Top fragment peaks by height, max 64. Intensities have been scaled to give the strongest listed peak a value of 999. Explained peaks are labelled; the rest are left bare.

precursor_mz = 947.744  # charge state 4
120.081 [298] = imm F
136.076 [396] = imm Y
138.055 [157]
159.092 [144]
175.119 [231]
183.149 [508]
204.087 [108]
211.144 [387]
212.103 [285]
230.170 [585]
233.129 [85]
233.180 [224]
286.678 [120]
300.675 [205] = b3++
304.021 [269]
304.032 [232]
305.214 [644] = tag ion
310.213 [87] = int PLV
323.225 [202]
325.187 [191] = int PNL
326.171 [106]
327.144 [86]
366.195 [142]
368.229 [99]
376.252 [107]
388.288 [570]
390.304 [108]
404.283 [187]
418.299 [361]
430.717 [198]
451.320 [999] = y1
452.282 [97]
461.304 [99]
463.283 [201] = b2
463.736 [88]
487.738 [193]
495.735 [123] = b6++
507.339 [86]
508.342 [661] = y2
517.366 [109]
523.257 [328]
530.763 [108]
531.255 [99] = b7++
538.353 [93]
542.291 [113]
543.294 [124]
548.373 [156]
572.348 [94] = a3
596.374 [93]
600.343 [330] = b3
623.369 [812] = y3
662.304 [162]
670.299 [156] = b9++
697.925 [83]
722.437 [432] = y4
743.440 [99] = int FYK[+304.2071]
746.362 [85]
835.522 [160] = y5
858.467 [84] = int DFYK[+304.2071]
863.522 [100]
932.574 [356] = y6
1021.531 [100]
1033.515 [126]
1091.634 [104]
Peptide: [+304.2071]-GTHM[+15.9949]ENAYDFYK[+304.2071]PNLASEYPLVDGK[+304.2071] 0.55; alternatively [+304.2071]-GTHMENAYDFYK[+304.2071]P[+15.9949]NLASEYPLVDGK[+304.2071] 0.30
Observed mass: 3786.947 Da

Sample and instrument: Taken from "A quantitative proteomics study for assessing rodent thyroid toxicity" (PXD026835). The sample was prepared from Rattus norvegicus. Sample conditions: strain: Wistar (RjHan:WI), male; material: liver; fraction: 2. The protein sample was treated with trypsin for digestion. Which instrument and fragmentation? Q Exactive HF and HCD.